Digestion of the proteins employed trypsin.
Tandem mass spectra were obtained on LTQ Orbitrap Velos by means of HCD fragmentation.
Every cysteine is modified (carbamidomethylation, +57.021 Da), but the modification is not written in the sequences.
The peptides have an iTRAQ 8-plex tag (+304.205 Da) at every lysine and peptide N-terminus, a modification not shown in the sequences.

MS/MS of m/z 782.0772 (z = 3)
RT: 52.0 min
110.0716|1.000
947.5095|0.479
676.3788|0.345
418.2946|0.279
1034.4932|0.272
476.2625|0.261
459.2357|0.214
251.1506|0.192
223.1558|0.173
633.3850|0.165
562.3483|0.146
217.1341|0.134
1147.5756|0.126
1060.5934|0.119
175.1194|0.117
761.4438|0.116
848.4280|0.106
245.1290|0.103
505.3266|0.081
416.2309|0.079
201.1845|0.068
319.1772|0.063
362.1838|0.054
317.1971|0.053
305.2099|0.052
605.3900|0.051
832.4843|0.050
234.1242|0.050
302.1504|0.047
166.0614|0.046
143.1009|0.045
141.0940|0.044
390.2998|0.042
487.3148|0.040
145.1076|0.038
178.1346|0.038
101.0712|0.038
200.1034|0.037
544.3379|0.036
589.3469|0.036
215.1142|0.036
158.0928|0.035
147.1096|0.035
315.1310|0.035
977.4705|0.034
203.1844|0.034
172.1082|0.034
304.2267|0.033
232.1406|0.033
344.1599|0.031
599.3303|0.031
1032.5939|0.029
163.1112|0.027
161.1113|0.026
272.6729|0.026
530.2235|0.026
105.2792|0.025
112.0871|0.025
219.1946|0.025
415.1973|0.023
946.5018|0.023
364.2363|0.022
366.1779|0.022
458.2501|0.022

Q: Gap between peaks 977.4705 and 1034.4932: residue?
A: The observed gap, 57.0227, agrees with the residue mass of glycine (G), 57.0215.

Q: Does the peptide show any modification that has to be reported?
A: No modifications to list.

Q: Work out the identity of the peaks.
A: 175.12 y_1; 232.14 y_2; 476.26 y_4; 589.35 y_5; 676.38 y_6; 848.43 y_8; 977.47 y_9; 1034.49 y_10; 1147.58 y_11; 418.29 b_1; 505.33 b_2; 562.35 b_3; 633.39 b_4; 761.44 b_5; 832.48 b_6; 947.51 b_7; 1060.59 b_8; 599.33 b_9^2; 158.09 y_1-17; 215.11 y_2-17; 362.18 y_3-17; 458.25 y_4-18; 459.24 y_4-17; 487.31 b_2-18; 544.34 b_3-18; 390.30 a_1; 605.39 a_4; 1032.59 a_8; 172.11 int(AQ-28); 200.10 int(AQ); 217.13 int(PF-28); 223.16 int(LH-28); 245.13 int(PF); 251.15 int(LH); 302.15 int(PFG); 315.13 int(QAD); 344.16 int(SGAQ); 364.24 int(LHI); 366.18 int(DLH); 101.07 Imm-Q; 110.07 Imm-H; 112.09 Imm-R-17; 305.21 intact tag

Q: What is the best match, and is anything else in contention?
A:
#1 LSGAQADLHIGEGDSIPFGR (confidence 99%)

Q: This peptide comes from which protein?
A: Persulfide dioxygenase ETHE1, mitochondrial (Ethe1, A6J903, Rattus norvegicus), residues 105 to 124.

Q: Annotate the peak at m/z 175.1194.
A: Ion y_1 is the peak at m/z 175.1194: the last residue (R), charge 1+.

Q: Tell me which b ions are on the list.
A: b1, b2, b3, b4, b5, b6, b7, b8 and b9.